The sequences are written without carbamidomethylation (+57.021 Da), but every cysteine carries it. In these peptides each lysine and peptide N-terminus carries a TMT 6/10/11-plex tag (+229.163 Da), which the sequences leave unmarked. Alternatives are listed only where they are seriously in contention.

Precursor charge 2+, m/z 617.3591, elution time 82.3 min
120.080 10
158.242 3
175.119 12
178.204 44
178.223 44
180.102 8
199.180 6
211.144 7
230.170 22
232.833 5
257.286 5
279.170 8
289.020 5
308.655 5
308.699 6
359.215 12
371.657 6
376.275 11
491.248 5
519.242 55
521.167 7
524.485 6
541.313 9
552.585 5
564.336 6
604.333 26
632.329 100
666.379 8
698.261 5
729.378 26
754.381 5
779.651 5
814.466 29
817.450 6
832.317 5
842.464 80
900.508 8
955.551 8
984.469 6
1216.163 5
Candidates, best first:
1. ECLPLIIF 0.98
Precursor mass error: -0.4 ppm; Intensity explained: 61%; Bond coverage: 6 of 7; From protein: Small ribosomal subunit protein eS4 (Rps4x, P62702); Organism: Mus musculus; Specificity: one end was not made by the enzyme
Peaks accounted for: 120.080 imm(F); 211.144 int(LP); 230.170 intact tag; 279.170 y2; 359.215 b1; 491.248 a2; 519.242 b2; 604.333 a3; 632.329 b3; 729.378 b4; 814.466 a5; 842.464 b5; 955.551 b6

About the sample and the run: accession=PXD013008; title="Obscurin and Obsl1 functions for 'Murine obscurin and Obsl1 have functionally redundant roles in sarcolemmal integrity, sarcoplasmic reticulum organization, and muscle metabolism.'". Species: Mus musculus. The sample: run type: fraction series; material: tibialis anterior muscle. The proteins had been digested by trypsin. Instrument: LTQ Orbitrap Elite; fragmentation: HCD.